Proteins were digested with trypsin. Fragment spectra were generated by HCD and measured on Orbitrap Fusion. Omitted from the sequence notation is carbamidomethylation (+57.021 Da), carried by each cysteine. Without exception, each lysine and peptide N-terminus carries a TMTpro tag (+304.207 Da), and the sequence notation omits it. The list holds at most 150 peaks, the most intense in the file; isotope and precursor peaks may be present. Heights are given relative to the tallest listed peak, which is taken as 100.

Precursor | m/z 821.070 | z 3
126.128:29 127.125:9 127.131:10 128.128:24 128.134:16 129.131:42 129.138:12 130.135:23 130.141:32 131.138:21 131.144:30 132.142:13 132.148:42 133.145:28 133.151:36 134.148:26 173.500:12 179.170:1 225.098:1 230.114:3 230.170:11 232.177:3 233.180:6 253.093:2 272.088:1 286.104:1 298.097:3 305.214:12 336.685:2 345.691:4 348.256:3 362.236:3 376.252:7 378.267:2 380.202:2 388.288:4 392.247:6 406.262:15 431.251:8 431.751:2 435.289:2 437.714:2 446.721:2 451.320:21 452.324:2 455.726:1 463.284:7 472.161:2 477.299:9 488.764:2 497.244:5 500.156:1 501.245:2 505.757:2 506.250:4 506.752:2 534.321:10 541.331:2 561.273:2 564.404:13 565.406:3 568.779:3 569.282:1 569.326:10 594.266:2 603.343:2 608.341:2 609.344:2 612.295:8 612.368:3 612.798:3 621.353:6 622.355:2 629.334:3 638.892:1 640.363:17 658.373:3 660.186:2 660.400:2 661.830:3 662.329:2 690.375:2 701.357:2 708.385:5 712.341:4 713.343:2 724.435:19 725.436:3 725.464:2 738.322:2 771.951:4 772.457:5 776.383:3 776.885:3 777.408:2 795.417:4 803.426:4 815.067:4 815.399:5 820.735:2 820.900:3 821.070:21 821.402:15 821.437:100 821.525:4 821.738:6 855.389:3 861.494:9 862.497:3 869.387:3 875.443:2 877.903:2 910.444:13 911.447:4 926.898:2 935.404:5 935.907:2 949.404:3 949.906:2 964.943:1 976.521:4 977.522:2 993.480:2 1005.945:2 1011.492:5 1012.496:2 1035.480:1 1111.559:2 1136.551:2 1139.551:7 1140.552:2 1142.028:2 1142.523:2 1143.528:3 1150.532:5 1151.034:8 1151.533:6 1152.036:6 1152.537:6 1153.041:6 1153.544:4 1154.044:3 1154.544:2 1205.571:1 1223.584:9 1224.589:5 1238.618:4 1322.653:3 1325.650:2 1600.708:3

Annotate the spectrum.
451.320 -> y1 +K | 564.404 -> y2 +L | 724.435 -> y3 +C | 861.494 -> y4 +H | 431.251 -> y4++ | 976.521 -> y5 +D | 488.764 -> y5++ | 1136.551 -> y6 +C | 568.779 -> y6++ | 1223.584 -> y7 +S | 612.295 -> y7++ | 1322.653 -> y8 +V | 661.830 -> y8++ | 776.383 -> y10++ +TQ | 1035.480 -> y16++ | 392.247 -> b1 +S | 463.284 -> b2 +A | 534.321 -> b3 +A | 621.353 -> b4 +S | 708.385 -> b5 +S | 795.417 -> b6 +S | 910.444 -> b7 +D | 1011.492 -> b8 +T | 1139.551 -> b9 +Q | 1238.618 -> b10 +V | 1325.650 -> b11 +S | 1600.708 -> b13 +CD | 869.387 -> b14++ +H | 949.404 -> b15++ +C | 1005.945 -> b16++ +L | 1205.571 -> y7-H2O | 603.343 -> b4-H2O | 690.375 -> b5-H2O | 777.408 -> b6-H2O | 993.480 -> b8-H2O | 435.289 -> a2 | 1111.559 -> a9 | 815.067 -> prec-H2O+++ | 821.070 -> prec+++ | 225.098 -> DH-CO internal | 230.114 -> TQ internal | 253.093 -> DH internal | 298.097 -> HC internal | 500.156 -> SCDH internal | 305.214 -> intact tag | 126.128 -> tag reporter | 127.125 -> tag reporter | 127.131 -> tag reporter | 128.128 -> tag reporter | 128.134 -> tag reporter | 129.131 -> tag reporter | 129.138 -> tag reporter | 130.135 -> tag reporter | 130.141 -> tag reporter | 131.138 -> tag reporter | 131.144 -> tag reporter | 132.142 -> tag reporter | 132.148 -> tag reporter | 133.145 -> tag reporter | 133.151 -> tag reporter | 134.148 -> tag reporter | 431.751 -> y4++ M+1 | 452.324 -> y1 M+1 | 565.406 -> y2 M+1 | 569.282 -> y6++ M+1 | 612.798 -> y7++ M+1 | 622.355 -> b4 M+1 | 662.329 -> y8++ M+1 | 725.436 -> y3 M+1 | 776.885 -> y10++ M+1 | 815.399 -> prec-H2O+++ M+1 | 821.402 -> prec+++ M+1 | 821.738 -> prec+++ M+2 | 862.497 -> y4 M+1 | 911.447 -> b7 M+1 | 949.906 -> b15++ M+1 | 977.522 -> y5 M+1 | 1012.496 -> b8 M+1 | 1140.552 -> b9 M+1 | 1224.589 -> y7 M+1

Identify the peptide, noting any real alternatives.
SAASSSDTQVSCDHCLK, very high, 99%

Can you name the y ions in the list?
y1, y2, y3, y4, y5, y6, y7, y8, y10 and y16.

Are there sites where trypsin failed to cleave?
There are none.

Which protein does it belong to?
E3 ubiquitin/ISG15 ligase TRIM25 (Trim25, Q6P7B3), residues 95 to 111.